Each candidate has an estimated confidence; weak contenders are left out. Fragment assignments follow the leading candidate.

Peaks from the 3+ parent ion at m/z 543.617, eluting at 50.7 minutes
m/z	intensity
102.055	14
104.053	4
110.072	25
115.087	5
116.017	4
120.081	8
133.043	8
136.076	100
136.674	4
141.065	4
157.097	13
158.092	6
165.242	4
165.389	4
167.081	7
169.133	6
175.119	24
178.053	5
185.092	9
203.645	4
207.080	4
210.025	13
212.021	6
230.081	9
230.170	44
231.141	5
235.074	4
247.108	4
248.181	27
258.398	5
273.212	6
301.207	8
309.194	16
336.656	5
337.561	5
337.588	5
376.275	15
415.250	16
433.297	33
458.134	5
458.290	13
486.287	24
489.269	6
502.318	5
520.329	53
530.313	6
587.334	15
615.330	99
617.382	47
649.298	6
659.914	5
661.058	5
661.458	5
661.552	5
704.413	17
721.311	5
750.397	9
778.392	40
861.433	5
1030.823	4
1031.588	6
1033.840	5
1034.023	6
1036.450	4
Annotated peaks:
- y(1) +K(+229.16), 376.275
- y(2) +G, 433.297
- y(3) +S, 520.329
- y(4) +P, 617.382
- y(4)++, 309.194
- y(5) +S, 704.413
- b(1) +(+229.16)-A, 301.207
- b(2) +N, 415.250
- b(3) +A, 486.287
- b(4) +E, 615.330
- b(5) +Y, 778.392
- y(3)-H2O, 502.318
- b(6)-CH4SO, 861.433
- a(1), 273.212
- a(3), 458.290
- a(4), 587.334
- a(5), 750.397
- int SP-CO, 157.097
- int SP-H2O, 167.081
- int SP, 185.092
- int M(+15.99)S-CO, 207.080
- int M(+15.99)S, 235.074
- imm. E, 102.055
- imm. M, 104.053
- imm. Y, 136.076
- tag ion, 230.170
Match: (+229.16)-ANAEYM(+15.99)SPSGK(+229.16)
Chance of being right: 99%
Also possible: none
Chemical formula: C64[13C]8H115N15[15N]2O23S
Calculated mass: 1627.8282 Da
Share of listed intensity explained: 70%
Backbone bonds with an ion: 10 of 10
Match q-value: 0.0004
Protein: Metaxin-2 (Mtx2, O88441)
Measured neutral mass: 1627.829 Da
Order not fixed by the main ion series: none

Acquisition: The sample material stems from Mus musculus. Digested with trypsin. Mass spectrometer: Q Exactive. Fragmentation method: HCD.